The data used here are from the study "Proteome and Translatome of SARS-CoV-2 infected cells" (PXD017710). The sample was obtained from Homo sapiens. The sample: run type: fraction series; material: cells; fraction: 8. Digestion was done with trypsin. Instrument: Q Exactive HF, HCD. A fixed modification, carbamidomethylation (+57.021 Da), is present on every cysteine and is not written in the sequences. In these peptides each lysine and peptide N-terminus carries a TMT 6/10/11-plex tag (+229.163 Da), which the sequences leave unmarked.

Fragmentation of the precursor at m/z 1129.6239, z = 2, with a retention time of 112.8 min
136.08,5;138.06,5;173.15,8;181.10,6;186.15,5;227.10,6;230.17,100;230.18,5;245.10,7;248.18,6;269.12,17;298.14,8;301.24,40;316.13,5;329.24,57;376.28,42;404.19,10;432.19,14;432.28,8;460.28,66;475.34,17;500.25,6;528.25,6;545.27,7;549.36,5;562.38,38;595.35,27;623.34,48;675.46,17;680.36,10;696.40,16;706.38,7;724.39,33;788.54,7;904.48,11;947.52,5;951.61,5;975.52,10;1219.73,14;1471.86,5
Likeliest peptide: VMYTPM(ox)APGNYLISVK (prob. 0.99)
Modifications: oxidation on M6; Elemental formula: C98[13C]8H170N20[15N]2O27S2; Share of listed intensity explained: 87%; Bonds covered: 11 of 15; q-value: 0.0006; Protein match: Filamin-B (FLNB, O75369); Residues: 2440-2455; Organism: Homo sapiens; Precursor neutral mass: 2257.233 Da
Ion assignments:
136.08,5 imm. Y;138.06,5 ?;173.15,8 ?;181.10,6 ?;186.15,5 ?;227.10,6 ?;230.17,100 cleaved tag;230.18,5 ?;245.10,7 internal PM(ox);248.18,6 ?;269.12,17 internal PGN;298.14,8 ?;301.24,40 a1;316.13,5 internal PM(ox)A;329.24,57 b1;376.28,42 y1;404.19,10 ?;432.19,14 internal PGNY;432.28,8 a2;460.28,66 b2;475.34,17 y2;500.25,6 ?;528.25,6 ?;545.27,7 internal PGNYL;549.36,5 ?;562.38,38 y3;595.35,27 a3;623.34,48 b3;675.46,17 y4;680.36,10 ?;696.40,16 a4;706.38,7 b4-H2O;724.39,33 b4;788.54,7 y5;904.48,11 b6-CH4SO;947.52,5 ?;951.61,5 y6;975.52,10 b7-CH4SO;1219.73,14 y9;1471.86,5 ?